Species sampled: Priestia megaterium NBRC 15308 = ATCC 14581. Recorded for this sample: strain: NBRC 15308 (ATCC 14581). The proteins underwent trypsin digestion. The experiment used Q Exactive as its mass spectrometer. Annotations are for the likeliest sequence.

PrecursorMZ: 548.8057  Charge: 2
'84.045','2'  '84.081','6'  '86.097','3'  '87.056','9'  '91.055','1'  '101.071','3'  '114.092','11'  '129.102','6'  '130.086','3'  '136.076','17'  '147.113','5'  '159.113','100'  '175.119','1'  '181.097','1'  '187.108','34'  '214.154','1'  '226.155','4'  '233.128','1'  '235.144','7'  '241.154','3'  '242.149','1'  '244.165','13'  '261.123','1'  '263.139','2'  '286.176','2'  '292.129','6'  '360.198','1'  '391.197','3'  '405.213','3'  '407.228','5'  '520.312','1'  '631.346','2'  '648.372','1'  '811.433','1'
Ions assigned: imm. Q-NH3 at 84.05; imm. K-NH3 at 84.08; imm. L/I at 86.10; imm. Q at 101.07; y1-H2O at 129.10; y1-NH3 at 130.09; imm. Y at 136.08; y1 at 147.11; a2 at 159.11; b2 at 187.11; int(QI-CO) at 214.15; y2-H2O at 226.16; int(YP-CO) at 233.13; int(VY-CO) at 235.14; int(QI) at 242.15; y2 at 244.17; int(YP) at 261.12; int(VY) at 263.14; b3 at 286.18; int(YQ) at 292.13; int(VYQ) at 391.20; int(YQI) at 405.21; y3 at 407.23; y4 at 520.31; y5-NH3 at 631.35; y5 at 648.37; y6 at 811.43
Proposed sequence: SVVYQIYPK
Confidence in the match: 99%
Modifications: none
Calculated monoisotopic mass: 1095.5964 Da
Backbone bonds with an ion: 7 of 8
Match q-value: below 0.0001
Protein's organism: Priestia megaterium
Order taken from the database: S1-V2